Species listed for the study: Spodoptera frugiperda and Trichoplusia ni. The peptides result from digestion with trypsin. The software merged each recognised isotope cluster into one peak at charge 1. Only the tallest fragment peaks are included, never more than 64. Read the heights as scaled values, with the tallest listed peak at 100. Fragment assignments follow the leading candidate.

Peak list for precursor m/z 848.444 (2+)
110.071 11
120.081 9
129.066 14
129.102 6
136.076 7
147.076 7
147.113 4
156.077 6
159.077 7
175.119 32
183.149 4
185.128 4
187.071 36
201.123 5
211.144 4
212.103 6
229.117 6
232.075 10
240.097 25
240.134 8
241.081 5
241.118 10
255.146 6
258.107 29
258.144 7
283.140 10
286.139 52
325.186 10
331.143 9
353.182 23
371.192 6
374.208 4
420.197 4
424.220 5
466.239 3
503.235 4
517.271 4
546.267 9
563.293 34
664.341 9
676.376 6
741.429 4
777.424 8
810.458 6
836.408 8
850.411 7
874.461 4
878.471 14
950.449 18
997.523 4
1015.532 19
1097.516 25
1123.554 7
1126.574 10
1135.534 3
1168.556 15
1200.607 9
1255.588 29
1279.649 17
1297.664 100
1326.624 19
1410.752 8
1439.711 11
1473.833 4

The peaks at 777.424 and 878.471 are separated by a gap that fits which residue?
The two peaks differ by 101.047; this matches threonine (T), residue mass 101.048.

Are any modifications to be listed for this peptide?
No, none to report.

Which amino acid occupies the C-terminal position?
Residue: arginine (R).

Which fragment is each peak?
110.071,Imm-H
120.081,Imm-F
159.077,a2
175.119,y1
183.149,int LP-CO
187.071,b2
201.123,int LD-CO
211.144,int LP
229.117,int LD
258.144,a3
283.140,int PGQ
286.139,b3
420.197,int PGQH
517.271,y4
563.293,y9-H2O++
664.341,y5
777.424,y6
878.471,y7
997.523,y8-H2O
1015.532,y8
1200.607,y10
1279.649,y11-H2O
1297.664,y11
1410.752,y12

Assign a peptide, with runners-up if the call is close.
DAVLPGQHTIFNLDR
Match probability: 99%

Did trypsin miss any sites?
None were missed.

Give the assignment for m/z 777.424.
It is y6 at m/z 777.424: the last 6 residues (IFNLDR), charge 1+.